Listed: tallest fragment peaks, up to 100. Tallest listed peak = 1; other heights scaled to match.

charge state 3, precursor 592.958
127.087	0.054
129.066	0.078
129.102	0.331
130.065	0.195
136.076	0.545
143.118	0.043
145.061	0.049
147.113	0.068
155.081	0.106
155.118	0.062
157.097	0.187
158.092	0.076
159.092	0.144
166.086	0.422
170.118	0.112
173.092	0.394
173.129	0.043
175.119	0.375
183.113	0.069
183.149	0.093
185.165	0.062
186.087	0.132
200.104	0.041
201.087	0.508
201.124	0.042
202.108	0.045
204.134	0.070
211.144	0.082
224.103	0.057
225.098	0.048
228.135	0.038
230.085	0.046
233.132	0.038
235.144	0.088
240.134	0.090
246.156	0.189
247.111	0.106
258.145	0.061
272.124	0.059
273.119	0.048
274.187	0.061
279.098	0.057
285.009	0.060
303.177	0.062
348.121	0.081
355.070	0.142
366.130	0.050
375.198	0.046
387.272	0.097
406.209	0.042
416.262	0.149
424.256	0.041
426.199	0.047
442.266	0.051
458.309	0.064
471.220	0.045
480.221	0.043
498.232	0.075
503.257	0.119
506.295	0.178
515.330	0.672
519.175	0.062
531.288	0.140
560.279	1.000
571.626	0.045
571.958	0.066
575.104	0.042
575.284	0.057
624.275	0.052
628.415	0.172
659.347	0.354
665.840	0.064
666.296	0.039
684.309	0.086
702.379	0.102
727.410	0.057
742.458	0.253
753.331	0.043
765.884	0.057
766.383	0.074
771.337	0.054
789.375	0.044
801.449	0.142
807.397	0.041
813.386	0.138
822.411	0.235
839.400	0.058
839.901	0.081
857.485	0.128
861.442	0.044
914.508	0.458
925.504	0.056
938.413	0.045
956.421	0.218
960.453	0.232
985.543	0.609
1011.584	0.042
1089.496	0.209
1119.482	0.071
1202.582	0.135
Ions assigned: 158.092: y1-NH3, 175.119: y1, 183.113: b2-CH4SO, 247.111: b2, 303.177: y2, 416.262: y3, 531.288: y4, 571.626: p-CH4SO^3, 571.958: p-CH4SO^3 isotope, 575.284: b5, 659.347: y5, 665.840: y11^2, 765.884: y13^2, 766.383: y13^2 isotope, 807.397: y14-CH4SO^2, 813.386: y7, 839.400: y14^2, 839.901: y14^2 isotope, 960.453: y8, 1089.496: y9, 1202.582: y10
Call: VM[+15.9949]AEKLEFN[-17.0265]GQDLQR [moderate]
Measured neutral mass: 1775.852 Da

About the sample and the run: Enzyme: trypsin. Instrument = Q Exactive HF; fragmentation = HCD.